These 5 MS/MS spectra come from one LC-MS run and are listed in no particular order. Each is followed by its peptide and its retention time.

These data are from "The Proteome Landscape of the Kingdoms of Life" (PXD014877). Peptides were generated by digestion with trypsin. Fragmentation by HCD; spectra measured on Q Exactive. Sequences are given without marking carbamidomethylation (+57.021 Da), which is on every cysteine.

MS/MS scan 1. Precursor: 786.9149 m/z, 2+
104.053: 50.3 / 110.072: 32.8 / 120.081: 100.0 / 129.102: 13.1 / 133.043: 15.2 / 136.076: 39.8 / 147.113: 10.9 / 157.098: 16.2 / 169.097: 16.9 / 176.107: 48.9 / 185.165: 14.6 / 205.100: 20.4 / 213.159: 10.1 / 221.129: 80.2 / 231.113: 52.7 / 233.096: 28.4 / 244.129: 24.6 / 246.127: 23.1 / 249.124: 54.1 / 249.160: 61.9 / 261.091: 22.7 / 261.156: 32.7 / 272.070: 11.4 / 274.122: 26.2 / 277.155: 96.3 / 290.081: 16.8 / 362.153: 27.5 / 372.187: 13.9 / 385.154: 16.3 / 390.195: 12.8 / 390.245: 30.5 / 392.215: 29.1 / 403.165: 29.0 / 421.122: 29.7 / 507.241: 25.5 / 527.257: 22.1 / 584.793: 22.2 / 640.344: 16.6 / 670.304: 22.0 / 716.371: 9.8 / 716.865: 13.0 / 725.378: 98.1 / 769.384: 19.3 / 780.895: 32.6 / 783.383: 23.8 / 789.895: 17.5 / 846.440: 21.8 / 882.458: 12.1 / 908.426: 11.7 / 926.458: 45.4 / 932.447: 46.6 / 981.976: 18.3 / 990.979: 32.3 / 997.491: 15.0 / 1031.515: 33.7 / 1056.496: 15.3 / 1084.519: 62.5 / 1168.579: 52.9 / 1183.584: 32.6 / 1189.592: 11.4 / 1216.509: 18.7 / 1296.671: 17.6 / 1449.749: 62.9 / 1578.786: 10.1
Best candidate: LYLVSDVLYN[Deamidated]SSAK, 99%
Peak identities:
104.053: 50.3 unassigned / 110.072: 32.8 unassigned / 120.081: 100.0 unassigned / 129.102: 13.1 y1-H2O / 133.043: 15.2 unassigned / 136.076: 39.8 immonium Y / 147.113: 10.9 y1 / 157.098: 16.2 unassigned / 169.097: 16.9 unassigned / 176.107: 48.9 unassigned / 185.165: 14.6 unassigned / 205.100: 20.4 unassigned / 213.159: 10.1 unassigned / 221.129: 80.2 unassigned / 231.113: 52.7 unassigned / 233.096: 28.4 unassigned / 244.129: 24.6 unassigned / 246.127: 23.1 unassigned / 249.124: 54.1 unassigned / 249.160: 61.9 a2 / 261.091: 22.7 unassigned / 261.156: 32.7 unassigned / 272.070: 11.4 unassigned / 274.122: 26.2 unassigned / 277.155: 96.3 b2 / 290.081: 16.8 unassigned / 362.153: 27.5 unassigned / 372.187: 13.9 unassigned / 385.154: 16.3 unassigned / 390.195: 12.8 unassigned / 390.245: 30.5 b3 / 392.215: 29.1 y4 / 403.165: 29.0 unassigned / 421.122: 29.7 unassigned / 507.241: 25.5 y5 / 527.257: 22.1 unassigned / 584.793: 22.2 unassigned / 640.344: 16.6 unassigned / 670.304: 22.0 y6 / 716.371: 9.8 unassigned / 716.865: 13.0 unassigned / 725.378: 98.1 unassigned / 769.384: 19.3 unassigned / 780.895: 32.6 unassigned / 783.383: 23.8 y7 / 789.895: 17.5 unassigned / 846.440: 21.8 unassigned / 882.458: 12.1 y8 / 908.426: 11.7 unassigned / 926.458: 45.4 unassigned / 932.447: 46.6 unassigned / 981.976: 18.3 unassigned / 990.979: 32.3 unassigned / 997.491: 15.0 y9 / 1031.515: 33.7 unassigned / 1056.496: 15.3 unassigned / 1084.519: 62.5 y10 / 1168.579: 52.9 unassigned / 1183.584: 32.6 y11 / 1189.592: 11.4 unassigned / 1216.509: 18.7 unassigned / 1296.671: 17.6 y12 / 1449.749: 62.9 unassigned / 1578.786: 10.1 unassigned
tR = 148.1 min

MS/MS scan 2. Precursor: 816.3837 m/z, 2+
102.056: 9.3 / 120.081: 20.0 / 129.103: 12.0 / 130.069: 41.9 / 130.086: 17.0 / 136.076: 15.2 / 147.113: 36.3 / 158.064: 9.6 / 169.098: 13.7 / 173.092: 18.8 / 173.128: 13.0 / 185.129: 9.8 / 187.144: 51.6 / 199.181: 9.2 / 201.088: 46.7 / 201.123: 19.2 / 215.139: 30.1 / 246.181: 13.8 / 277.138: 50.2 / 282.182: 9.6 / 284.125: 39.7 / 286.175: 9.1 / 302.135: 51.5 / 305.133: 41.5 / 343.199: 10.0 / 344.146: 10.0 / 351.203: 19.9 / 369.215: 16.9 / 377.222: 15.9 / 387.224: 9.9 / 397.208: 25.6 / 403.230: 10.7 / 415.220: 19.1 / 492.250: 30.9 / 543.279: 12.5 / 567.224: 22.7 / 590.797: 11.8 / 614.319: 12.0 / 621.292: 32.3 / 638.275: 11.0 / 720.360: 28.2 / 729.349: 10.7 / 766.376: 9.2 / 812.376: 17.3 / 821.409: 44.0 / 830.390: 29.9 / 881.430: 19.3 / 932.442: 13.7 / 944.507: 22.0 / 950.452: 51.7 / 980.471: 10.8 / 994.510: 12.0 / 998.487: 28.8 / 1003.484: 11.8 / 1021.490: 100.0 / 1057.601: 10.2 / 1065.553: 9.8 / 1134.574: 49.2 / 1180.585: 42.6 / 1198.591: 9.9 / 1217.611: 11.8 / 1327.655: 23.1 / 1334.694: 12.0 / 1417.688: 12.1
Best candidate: [Delta:H(2)C(2)]-MFFDALYDEDVIK, 85%; else anything else, 15%
Peak identities:
102.056: 9.3 immonium E / 120.081: 20.0 immonium F / 129.103: 12.0 y1-H2O / 130.069: 41.9 a1 / 130.086: 17.0 y1-NH3 / 136.076: 15.2 immonium Y / 147.113: 36.3 y1 / 158.064: 9.6 b1 / 169.098: 13.7 unassigned / 173.092: 18.8 unassigned / 173.128: 13.0 unassigned / 185.129: 9.8 unassigned / 187.144: 51.6 unassigned / 199.181: 9.2 unassigned / 201.088: 46.7 unassigned / 201.123: 19.2 unassigned / 215.139: 30.1 unassigned / 246.181: 13.8 unassigned / 277.138: 50.2 a2 / 282.182: 9.6 unassigned / 284.125: 39.7 unassigned / 286.175: 9.1 unassigned / 302.135: 51.5 unassigned / 305.133: 41.5 b2 / 343.199: 10.0 unassigned / 344.146: 10.0 EDV internal / 351.203: 19.9 unassigned / 369.215: 16.9 unassigned / 377.222: 15.9 unassigned / 387.224: 9.9 unassigned / 397.208: 25.6 unassigned / 403.230: 10.7 unassigned / 415.220: 19.1 unassigned / 492.250: 30.9 unassigned / 543.279: 12.5 unassigned / 567.224: 22.7 b4 / 590.797: 11.8 y10(2+) / 614.319: 12.0 unassigned / 621.292: 32.3 unassigned / 638.275: 11.0 b5 / 720.360: 28.2 unassigned / 729.349: 10.7 y12-NH3(2+) / 766.376: 9.2 unassigned / 812.376: 17.3 unassigned / 821.409: 44.0 unassigned / 830.390: 29.9 unassigned / 881.430: 19.3 y7 / 932.442: 13.7 unassigned / 944.507: 22.0 unassigned / 950.452: 51.7 unassigned / 980.471: 10.8 unassigned / 994.510: 12.0 y8 / 998.487: 28.8 unassigned / 1003.484: 11.8 unassigned / 1021.490: 100.0 unassigned / 1057.601: 10.2 unassigned / 1065.553: 9.8 y9 / 1134.574: 49.2 unassigned / 1180.585: 42.6 y10 / 1198.591: 9.9 unassigned / 1217.611: 11.8 unassigned / 1327.655: 23.1 y11 / 1334.694: 12.0 unassigned / 1417.688: 12.1 unassigned
tR = 176.3 min

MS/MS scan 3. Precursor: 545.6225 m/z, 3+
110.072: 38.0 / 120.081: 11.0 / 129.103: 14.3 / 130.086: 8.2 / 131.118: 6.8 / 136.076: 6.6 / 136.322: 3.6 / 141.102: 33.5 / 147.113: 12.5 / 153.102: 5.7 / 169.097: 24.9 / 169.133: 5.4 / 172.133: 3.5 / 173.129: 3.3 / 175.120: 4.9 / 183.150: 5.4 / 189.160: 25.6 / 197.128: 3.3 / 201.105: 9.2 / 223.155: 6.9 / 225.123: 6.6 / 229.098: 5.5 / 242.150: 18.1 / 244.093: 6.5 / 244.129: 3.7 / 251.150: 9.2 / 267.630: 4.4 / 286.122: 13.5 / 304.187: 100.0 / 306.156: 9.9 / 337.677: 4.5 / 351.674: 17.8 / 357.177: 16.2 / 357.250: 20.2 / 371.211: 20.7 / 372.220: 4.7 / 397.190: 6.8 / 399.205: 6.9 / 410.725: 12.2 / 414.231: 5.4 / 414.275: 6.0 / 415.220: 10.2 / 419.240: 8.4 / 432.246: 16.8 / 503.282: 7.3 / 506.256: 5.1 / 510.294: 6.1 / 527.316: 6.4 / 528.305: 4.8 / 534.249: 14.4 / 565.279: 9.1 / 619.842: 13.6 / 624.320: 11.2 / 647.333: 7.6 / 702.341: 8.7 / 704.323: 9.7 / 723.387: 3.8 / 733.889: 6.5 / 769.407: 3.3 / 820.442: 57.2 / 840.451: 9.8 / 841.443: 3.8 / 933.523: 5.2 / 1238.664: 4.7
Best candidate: PAPMPAHIPVTSSTTK, 99%
Peak identities:
110.072: 38.0 immonium H / 120.081: 11.0 unassigned / 129.103: 14.3 y1-H2O / 130.086: 8.2 y1-NH3 / 131.118: 6.8 unassigned / 136.076: 6.6 unassigned / 136.322: 3.6 unassigned / 141.102: 33.5 a2 / 147.113: 12.5 y1 / 153.102: 5.7 unassigned / 169.097: 24.9 b2 / 169.133: 5.4 unassigned / 172.133: 3.5 unassigned / 173.129: 3.3 unassigned / 175.120: 4.9 unassigned / 183.150: 5.4 unassigned / 189.160: 25.6 unassigned / 197.128: 3.3 unassigned / 201.105: 9.2 unassigned / 223.155: 6.9 unassigned / 225.123: 6.6 unassigned / 229.098: 5.5 unassigned / 242.150: 18.1 unassigned / 244.093: 6.5 unassigned / 244.129: 3.7 unassigned / 251.150: 9.2 unassigned / 267.630: 4.4 unassigned / 286.122: 13.5 unassigned / 304.187: 100.0 unassigned / 306.156: 9.9 PAH internal / 337.677: 4.5 unassigned / 351.674: 17.8 b7(2+) / 357.177: 16.2 unassigned / 357.250: 20.2 unassigned / 371.211: 20.7 unassigned / 372.220: 4.7 unassigned / 397.190: 6.8 b4 / 399.205: 6.9 unassigned / 410.725: 12.2 y8(2+) / 414.231: 5.4 unassigned / 414.275: 6.0 unassigned / 415.220: 10.2 unassigned / 419.240: 8.4 PAHI internal / 432.246: 16.8 unassigned / 503.282: 7.3 unassigned / 506.256: 5.1 unassigned / 510.294: 6.1 unassigned / 527.316: 6.4 unassigned / 528.305: 4.8 unassigned / 534.249: 14.4 PMPAH internal / 565.279: 9.1 b6 / 619.842: 13.6 y12(2+) / 624.320: 11.2 y6 / 647.333: 7.6 PMPAHI internal / 702.341: 8.7 b7 / 704.323: 9.7 unassigned / 723.387: 3.8 y7 / 733.889: 6.5 y14(2+) / 769.407: 3.3 y15(2+) / 820.442: 57.2 y8 / 840.451: 9.8 unassigned / 841.443: 3.8 unassigned / 933.523: 5.2 y9 / 1238.664: 4.7 y12
tR = 82.2 min

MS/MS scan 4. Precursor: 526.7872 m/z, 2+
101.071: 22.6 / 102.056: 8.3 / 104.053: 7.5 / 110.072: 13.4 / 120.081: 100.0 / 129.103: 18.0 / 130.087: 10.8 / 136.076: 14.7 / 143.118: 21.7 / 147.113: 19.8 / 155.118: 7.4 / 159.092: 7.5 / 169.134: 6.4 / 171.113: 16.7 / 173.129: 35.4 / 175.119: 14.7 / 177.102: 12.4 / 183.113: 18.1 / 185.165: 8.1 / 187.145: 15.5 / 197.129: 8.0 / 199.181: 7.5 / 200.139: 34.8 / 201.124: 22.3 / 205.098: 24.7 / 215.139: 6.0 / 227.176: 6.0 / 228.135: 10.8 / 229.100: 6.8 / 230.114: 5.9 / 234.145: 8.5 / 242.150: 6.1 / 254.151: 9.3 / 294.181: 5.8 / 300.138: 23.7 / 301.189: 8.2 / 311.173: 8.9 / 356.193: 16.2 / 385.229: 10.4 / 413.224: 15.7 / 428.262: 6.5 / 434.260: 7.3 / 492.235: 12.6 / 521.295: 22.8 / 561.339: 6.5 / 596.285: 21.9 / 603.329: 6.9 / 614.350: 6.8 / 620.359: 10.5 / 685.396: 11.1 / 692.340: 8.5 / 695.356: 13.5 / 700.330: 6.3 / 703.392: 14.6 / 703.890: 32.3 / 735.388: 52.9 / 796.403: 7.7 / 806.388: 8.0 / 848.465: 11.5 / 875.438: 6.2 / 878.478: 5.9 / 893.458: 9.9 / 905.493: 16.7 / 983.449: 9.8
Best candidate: FGLN[Deamidated]VSSLSK, 99%
Peak identities:
101.071: 22.6 unassigned / 102.056: 8.3 unassigned / 104.053: 7.5 unassigned / 110.072: 13.4 unassigned / 120.081: 100.0 immonium F / 129.103: 18.0 y1-H2O / 130.087: 10.8 y1-NH3 / 136.076: 14.7 unassigned / 143.118: 21.7 unassigned / 147.113: 19.8 y1 / 155.118: 7.4 unassigned / 159.092: 7.5 unassigned / 169.134: 6.4 unassigned / 171.113: 16.7 unassigned / 173.129: 35.4 unassigned / 175.119: 14.7 unassigned / 177.102: 12.4 a2 / 183.113: 18.1 unassigned / 185.165: 8.1 unassigned / 187.145: 15.5 unassigned / 197.129: 8.0 unassigned / 199.181: 7.5 unassigned / 200.139: 34.8 unassigned / 201.124: 22.3 unassigned / 205.098: 24.7 b2 / 215.139: 6.0 unassigned / 227.176: 6.0 unassigned / 228.135: 10.8 unassigned / 229.100: 6.8 unassigned / 230.114: 5.9 unassigned / 234.145: 8.5 y2 / 242.150: 6.1 unassigned / 254.151: 9.3 unassigned / 294.181: 5.8 unassigned / 300.138: 23.7 unassigned / 301.189: 8.2 unassigned / 311.173: 8.9 unassigned / 356.193: 16.2 unassigned / 385.229: 10.4 unassigned / 413.224: 15.7 unassigned / 428.262: 6.5 unassigned / 434.260: 7.3 y4 / 492.235: 12.6 unassigned / 521.295: 22.8 y5 / 561.339: 6.5 unassigned / 596.285: 21.9 unassigned / 603.329: 6.9 y6-NH3 / 614.350: 6.8 unassigned / 620.359: 10.5 y6 / 685.396: 11.1 unassigned / 692.340: 8.5 unassigned / 695.356: 13.5 unassigned / 700.330: 6.3 unassigned / 703.392: 14.6 unassigned / 703.890: 32.3 unassigned / 735.388: 52.9 y7 / 796.403: 7.7 unassigned / 806.388: 8.0 unassigned / 848.465: 11.5 y8 / 875.438: 6.2 unassigned / 878.478: 5.9 unassigned / 893.458: 9.9 unassigned / 905.493: 16.7 y9 / 983.449: 9.8 unassigned
tR = 118.6 min

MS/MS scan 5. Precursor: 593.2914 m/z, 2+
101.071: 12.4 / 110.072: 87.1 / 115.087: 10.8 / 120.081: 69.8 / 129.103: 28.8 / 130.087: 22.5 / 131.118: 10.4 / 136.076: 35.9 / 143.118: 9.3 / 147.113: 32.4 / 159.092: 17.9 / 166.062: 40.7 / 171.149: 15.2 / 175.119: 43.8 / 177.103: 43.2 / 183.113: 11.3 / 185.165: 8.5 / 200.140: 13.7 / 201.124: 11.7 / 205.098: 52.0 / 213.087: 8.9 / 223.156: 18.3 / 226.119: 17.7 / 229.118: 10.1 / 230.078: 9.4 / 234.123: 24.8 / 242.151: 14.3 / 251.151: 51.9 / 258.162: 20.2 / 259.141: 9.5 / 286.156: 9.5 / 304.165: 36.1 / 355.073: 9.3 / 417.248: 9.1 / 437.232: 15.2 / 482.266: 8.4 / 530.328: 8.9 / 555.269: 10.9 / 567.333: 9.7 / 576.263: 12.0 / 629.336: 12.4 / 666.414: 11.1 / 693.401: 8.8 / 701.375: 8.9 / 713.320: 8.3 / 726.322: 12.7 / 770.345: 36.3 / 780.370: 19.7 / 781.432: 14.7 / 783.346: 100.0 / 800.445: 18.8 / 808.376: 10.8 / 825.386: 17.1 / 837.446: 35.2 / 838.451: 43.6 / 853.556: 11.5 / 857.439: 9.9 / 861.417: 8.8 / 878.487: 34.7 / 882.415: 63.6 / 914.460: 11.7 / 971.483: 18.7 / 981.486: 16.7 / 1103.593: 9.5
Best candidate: GFVVGCYLDR, 99%
Peak identities:
101.071: 12.4 unassigned / 110.072: 87.1 unassigned / 115.087: 10.8 unassigned / 120.081: 69.8 immonium F / 129.103: 28.8 unassigned / 130.087: 22.5 unassigned / 131.118: 10.4 unassigned / 136.076: 35.9 immonium Y / 143.118: 9.3 unassigned / 147.113: 32.4 unassigned / 159.092: 17.9 unassigned / 166.062: 40.7 unassigned / 171.149: 15.2 unassigned / 175.119: 43.8 y1 / 177.103: 43.2 a2 / 183.113: 11.3 unassigned / 185.165: 8.5 unassigned / 200.140: 13.7 unassigned / 201.124: 11.7 unassigned / 205.098: 52.0 b2 / 213.087: 8.9 unassigned / 223.156: 18.3 unassigned / 226.119: 17.7 unassigned / 229.118: 10.1 unassigned / 230.078: 9.4 unassigned / 234.123: 24.8 unassigned / 242.151: 14.3 unassigned / 251.151: 51.9 unassigned / 258.162: 20.2 unassigned / 259.141: 9.5 unassigned / 286.156: 9.5 b3-H2O / 304.165: 36.1 b3 / 355.073: 9.3 unassigned / 417.248: 9.1 unassigned / 437.232: 15.2 unassigned / 482.266: 8.4 unassigned / 530.328: 8.9 unassigned / 555.269: 10.9 unassigned / 567.333: 9.7 unassigned / 576.263: 12.0 unassigned / 629.336: 12.4 unassigned / 666.414: 11.1 unassigned / 693.401: 8.8 unassigned / 701.375: 8.9 unassigned / 713.320: 8.3 unassigned / 726.322: 12.7 y5 / 770.345: 36.3 unassigned / 780.370: 19.7 unassigned / 781.432: 14.7 unassigned / 783.346: 100.0 b7 / 800.445: 18.8 unassigned / 808.376: 10.8 unassigned / 825.386: 17.1 unassigned / 837.446: 35.2 unassigned / 838.451: 43.6 unassigned / 853.556: 11.5 unassigned / 857.439: 9.9 unassigned / 861.417: 8.8 unassigned / 878.487: 34.7 unassigned / 882.415: 63.6 y7 / 914.460: 11.7 unassigned / 971.483: 18.7 unassigned / 981.486: 16.7 y8 / 1103.593: 9.5 unassigned
tR = 116.7 min